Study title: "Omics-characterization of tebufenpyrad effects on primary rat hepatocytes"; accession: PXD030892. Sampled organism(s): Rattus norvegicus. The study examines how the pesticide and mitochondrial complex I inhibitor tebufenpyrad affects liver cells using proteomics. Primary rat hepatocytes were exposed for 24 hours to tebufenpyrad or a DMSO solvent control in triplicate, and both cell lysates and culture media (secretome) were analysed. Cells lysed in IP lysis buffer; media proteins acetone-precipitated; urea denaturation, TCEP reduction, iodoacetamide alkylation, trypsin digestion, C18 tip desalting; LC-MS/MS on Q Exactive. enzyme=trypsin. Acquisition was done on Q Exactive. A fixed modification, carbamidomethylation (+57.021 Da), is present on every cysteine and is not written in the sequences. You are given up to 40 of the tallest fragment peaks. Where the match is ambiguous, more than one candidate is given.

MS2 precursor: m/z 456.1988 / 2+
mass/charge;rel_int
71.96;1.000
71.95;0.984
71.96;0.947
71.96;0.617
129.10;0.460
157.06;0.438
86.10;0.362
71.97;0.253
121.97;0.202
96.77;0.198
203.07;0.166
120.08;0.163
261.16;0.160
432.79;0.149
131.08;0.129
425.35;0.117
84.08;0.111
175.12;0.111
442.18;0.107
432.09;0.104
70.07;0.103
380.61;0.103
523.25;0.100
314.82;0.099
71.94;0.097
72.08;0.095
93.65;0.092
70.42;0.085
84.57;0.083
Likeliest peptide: SDWDFNK - very likely, 85%
Elemental formula: C41H54N10O14; Monoisotopic mass: 910.3821 Da; Error: +1.0 ppm; Share of listed intensity explained: 15%; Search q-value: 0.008; Protein: 2-Hydroxyacid oxidase 2 (Hao2, Q07523)
Peak identities:
| m/z | ion |
|---|---|
| 261.16 | y_2 |
| 523.25 | y_4 |
| 203.07 | b_2 |
| 129.10 | y_1-H2O |
| 84.08 | Imm-K-NH3 |
| 120.08 | Imm-F |